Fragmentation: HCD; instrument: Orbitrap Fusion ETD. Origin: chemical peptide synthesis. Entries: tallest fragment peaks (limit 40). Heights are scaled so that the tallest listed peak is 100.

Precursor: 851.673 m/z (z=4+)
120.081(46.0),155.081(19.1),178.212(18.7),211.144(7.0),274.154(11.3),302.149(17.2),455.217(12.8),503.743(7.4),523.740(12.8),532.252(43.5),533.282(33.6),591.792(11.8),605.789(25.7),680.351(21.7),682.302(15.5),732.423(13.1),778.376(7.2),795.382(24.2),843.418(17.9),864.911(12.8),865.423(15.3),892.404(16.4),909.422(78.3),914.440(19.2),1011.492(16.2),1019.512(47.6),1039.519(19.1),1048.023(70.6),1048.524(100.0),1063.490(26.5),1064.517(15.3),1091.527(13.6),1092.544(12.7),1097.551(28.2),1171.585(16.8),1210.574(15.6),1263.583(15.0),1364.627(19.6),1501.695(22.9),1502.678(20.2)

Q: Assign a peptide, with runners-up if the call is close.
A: MGEHNLLNPGFVGPLVNIHTGDTFYFPNFR
Confidence in the match: almost certain

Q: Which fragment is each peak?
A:
| m/z | ion |
|---|---|
| 120.081 | imm. F |
| 155.081 | internal-PG |
| 211.144 | internal-PL |
| 302.149 | internal-PGF |
| 455.217 | b8++ |
| 503.743 | b9++ |
| 523.740 | b10-NH3++ |
| 532.252 | b10++ |
| 533.282 | y4 |
| 605.789 | b11++ |
| 680.351 | y5 |
| 682.302 | b6 |
| 795.382 | b7 |
| 843.418 | y6 |
| 864.911 | y14++ |
| 865.423 | y14++ M+1 |
| 892.404 | b8-NH3 |
| 909.422 | b8 |
| 914.440 | y15++ |
| 1019.512 | y17++ |
| 1039.519 | y18-NH3++ |
| 1048.023 | y18++ |
| 1048.524 | y18++ M+1 |
| 1063.490 | b10 |
| 1091.527 | y8 |
| 1092.544 | y8 M+1 |
| 1097.551 | y19++ |
| 1210.574 | b11 |
| 1263.583 | y10 |
| 1364.627 | y11 |
| 1501.695 | y12 |
| 1502.678 | y12 M+1 |

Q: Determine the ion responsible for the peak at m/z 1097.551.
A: At m/z 1097.551 the ion is y19++, which denotes the last 19 residues (VGPLVNIHTGDTFYFPNFR), charge 2+.

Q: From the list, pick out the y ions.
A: y4, y5, y6, y8, y10, y11, y12, y14, y15, y17, y18 and y19.

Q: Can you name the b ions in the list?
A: b6, b7, b8, b9, b10 and b11.